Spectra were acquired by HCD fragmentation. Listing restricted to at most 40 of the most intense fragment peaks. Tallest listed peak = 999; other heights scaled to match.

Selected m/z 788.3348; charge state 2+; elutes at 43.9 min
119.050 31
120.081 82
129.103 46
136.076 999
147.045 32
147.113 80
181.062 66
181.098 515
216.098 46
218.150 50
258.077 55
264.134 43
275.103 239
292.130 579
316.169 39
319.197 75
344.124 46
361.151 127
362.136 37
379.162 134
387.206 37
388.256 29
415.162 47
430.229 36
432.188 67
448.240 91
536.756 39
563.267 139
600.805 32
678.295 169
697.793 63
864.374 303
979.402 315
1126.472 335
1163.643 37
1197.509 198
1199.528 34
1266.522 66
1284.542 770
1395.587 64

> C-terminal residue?
Lysine [K].

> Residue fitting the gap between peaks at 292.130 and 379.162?
Observed 87.032, residue mass 87.032, matched to serine (S).

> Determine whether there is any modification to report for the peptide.
None to report.

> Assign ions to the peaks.
y1 +K at 147.113, y2 +A at 218.150, y3 +T at 319.197, y4 +E at 448.240, y5 +D at 563.267, y6 +D at 678.295, y7 +W at 864.374, y8 +D at 979.402, y9 +F at 1126.472, y10 +A at 1197.509, y11 +S at 1284.542, b2 +YQ at 292.130, b3 +S at 379.162, y1-H2O at 129.103, y4-H2O at 430.229, y11-H2O at 1266.522, y12-H2O 2+ at 697.793, b2-NH3 at 275.103, b3-H2O at 361.151, b3-NH3 at 362.136, b4-H2O at 432.188, a2 at 264.134, int. QS at 216.098, immonium F at 120.081, immonium Y at 136.076

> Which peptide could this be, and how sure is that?
YQSAFDWDDETAK
Estimated probability: 99%

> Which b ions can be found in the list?
b2 and b3.

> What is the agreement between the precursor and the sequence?
Against the calculated m/z of 788.3335, the error is +1.6 ppm.